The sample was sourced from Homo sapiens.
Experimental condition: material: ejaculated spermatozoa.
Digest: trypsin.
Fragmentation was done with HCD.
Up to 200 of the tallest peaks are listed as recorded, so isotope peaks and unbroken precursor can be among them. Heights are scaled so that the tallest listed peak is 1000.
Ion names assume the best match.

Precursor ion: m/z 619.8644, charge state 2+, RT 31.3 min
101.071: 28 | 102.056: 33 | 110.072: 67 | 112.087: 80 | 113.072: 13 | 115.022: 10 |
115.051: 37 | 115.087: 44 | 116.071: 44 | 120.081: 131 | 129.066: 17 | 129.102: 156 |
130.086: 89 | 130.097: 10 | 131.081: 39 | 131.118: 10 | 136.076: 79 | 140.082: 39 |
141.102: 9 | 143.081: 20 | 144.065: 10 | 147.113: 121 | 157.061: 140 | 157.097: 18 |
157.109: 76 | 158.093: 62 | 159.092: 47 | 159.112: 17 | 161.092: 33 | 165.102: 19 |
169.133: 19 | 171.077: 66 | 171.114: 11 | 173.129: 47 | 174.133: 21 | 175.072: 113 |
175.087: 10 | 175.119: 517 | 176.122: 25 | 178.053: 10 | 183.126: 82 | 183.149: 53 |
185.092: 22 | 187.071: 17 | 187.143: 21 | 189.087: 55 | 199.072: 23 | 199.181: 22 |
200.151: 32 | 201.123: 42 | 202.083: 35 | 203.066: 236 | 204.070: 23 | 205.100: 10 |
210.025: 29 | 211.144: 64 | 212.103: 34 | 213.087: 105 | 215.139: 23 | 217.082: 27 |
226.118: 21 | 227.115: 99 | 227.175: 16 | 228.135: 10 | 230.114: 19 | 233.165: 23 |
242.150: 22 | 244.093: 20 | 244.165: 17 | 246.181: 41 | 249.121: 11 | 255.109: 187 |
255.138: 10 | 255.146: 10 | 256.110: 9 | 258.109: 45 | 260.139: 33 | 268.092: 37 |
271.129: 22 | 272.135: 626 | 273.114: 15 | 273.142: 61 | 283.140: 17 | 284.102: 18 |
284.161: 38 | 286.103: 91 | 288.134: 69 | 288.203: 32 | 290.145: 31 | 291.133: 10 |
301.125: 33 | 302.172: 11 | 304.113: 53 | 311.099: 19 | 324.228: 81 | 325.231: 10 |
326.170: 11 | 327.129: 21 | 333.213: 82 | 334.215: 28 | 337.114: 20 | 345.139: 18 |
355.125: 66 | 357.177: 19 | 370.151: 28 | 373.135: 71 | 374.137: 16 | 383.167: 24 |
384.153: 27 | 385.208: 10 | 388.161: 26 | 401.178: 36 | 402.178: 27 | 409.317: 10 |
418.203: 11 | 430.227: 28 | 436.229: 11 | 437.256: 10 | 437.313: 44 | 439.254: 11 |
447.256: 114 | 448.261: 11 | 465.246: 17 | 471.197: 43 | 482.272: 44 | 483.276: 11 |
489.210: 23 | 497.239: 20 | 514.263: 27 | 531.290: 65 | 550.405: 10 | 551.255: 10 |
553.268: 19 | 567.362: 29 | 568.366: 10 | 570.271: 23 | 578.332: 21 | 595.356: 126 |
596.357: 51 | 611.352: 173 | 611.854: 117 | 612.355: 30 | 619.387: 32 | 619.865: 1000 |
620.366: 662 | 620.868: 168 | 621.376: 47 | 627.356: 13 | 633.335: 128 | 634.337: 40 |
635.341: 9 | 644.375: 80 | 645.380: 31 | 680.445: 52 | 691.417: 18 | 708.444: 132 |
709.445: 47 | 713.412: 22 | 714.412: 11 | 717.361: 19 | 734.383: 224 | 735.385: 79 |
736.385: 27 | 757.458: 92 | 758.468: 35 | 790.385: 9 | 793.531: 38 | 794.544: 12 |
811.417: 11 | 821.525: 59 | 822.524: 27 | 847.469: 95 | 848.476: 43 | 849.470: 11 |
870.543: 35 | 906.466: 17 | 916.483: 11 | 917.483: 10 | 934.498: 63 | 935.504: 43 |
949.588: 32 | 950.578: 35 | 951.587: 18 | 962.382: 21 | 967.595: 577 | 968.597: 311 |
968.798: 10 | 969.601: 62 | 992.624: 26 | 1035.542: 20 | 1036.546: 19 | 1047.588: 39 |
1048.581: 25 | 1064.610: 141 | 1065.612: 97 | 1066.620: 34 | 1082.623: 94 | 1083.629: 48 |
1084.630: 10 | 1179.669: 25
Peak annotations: 175.12 y1, 290.15 y2, 418.20 y3, 531.29 y4, 644.38 y5, 757.46 y6, 870.54 y7, 967.60 y8, 1082.62 y9, 272.14 b2, 482.27 b4, 595.36 b5, 708.44 b6, 821.53 b7, 949.59 b8, 1064.61 b9, 157.11 y1-H2O, 158.09 y1-NH3, 401.18 y3-NH3, 514.26 y4-NH3, 950.58 y8-NH3, 255.11 b2-NH3, 465.25 b4-NH3, 578.33 b5-NH3, 691.42 b6-NH3, 1047.59 b9-NH3, 567.36 a5, 680.45 a6, 793.53 a7, 611.35 p-NH3++, 619.87 p++, 183.15 internal PI-CO, 185.09 internal DP-CO, 199.18 internal II-CO, 211.14 internal PI, 213.09 internal DP, 227.18 internal II, 242.15 internal LQ, 244.09 internal QD, 324.23 internal PII, 326.17 internal DPI, 357.18 internal LQD, 437.31 internal PIII, 439.25 internal DPII, 101.07 imm Q, 112.09 imm R-NH3, 176.12 y1 M+1, 256.11 b2-NH3 M+1, 273.14 b2 M+1, 325.23 internal PII M+1, 483.28 b4 M+1, 568.37 a5 M+1, 596.36 b5 M+1, 611.85 p-NH3++ M+1, 612.36 p-NH3++ M+2, 620.37 p++ M+1, 620.87 p++ M+2, 645.38 y5 M+1, 709.45 b6 M+1, 758.47 y6 M+1, 822.52 b7 M+1, 951.59 y8-NH3 M+1, 968.60 y8 M+1, 969.60 y8 M+2, 1065.61 b9 M+1, 1066.62 b9 M+2, 1083.63 y9 M+1, 1084.63 y9 M+2
Possible sequences: {"RDPIIILQDR": "almost certain"}
Modifications: none | Chemical formula: C54H95N17O16 | Monoisotopic mass: 1237.7143 Da | Precursor error: -0.0 ppm | Matched intensity: 58% | From protein: Pyruvate dehydrogenase E1 component subunit alpha, testis-specific form, mitochondrial (PDHA2, P29803) | Position in protein: 312-321 | Taxon: Homo sapiens